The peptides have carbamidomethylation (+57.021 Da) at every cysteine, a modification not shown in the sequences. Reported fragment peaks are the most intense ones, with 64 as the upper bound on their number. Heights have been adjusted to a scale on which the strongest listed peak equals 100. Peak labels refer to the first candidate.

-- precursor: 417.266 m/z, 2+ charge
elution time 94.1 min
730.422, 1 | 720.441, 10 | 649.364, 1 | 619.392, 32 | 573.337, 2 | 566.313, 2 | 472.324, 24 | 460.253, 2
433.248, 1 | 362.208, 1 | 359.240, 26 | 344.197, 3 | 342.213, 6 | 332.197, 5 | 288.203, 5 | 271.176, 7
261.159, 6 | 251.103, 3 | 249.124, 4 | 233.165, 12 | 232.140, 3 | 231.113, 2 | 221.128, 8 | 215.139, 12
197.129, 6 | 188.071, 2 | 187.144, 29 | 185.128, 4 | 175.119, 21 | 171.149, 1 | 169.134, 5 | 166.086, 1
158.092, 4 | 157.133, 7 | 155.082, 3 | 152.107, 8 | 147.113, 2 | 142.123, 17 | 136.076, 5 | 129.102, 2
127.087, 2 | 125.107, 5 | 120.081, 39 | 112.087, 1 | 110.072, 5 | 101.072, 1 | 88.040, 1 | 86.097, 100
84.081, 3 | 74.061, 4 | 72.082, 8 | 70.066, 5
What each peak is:
  175.12 y_1
  288.20 y_2
  359.24 y_3
  472.32 y_4
  619.39 y_5
  720.44 y_6
  215.14 b_2
  362.21 b_3
  158.09 y_1-NH3
  271.18 y_2-NH3
  342.21 y_3-NH3
  197.13 b_2-H2O
  344.20 b_3-H2O
  187.14 a_2
  157.13 int(IA-CO)
  185.13 int(IA)
  221.13 int(TF-CO)
  231.11 int(TF-H2O)
  233.17 int(FI-CO)
  249.12 int(TF)
  261.16 int(FI)
  332.20 int(FIA)
  433.25 int(TFIA)
  74.06 imm(T)
  86.10 imm(L/I)
  112.09 imm(R-NH3)
  120.08 imm(F)
Best match: LTFIAIR (prob. 99%)
Elemental formula: C40H68N10O9; Share of listed intensity explained: 81%; Backbone bonds with an ion: 6 of 6; Precursor neutral mass: 832.517 Da; Order not shown by the fragments: none

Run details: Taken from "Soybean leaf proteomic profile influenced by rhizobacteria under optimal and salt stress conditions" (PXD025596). Sample organism: Glycine max. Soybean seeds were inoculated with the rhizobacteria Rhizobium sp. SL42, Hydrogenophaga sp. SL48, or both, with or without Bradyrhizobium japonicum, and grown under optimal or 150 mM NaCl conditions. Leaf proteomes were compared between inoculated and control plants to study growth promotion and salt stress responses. Sample conditions: material: leaf; setting: growth chamber, vermiculite; time: 28 days after planting. Digestion enzyme: trypsin. MS used: Q Exactive HF.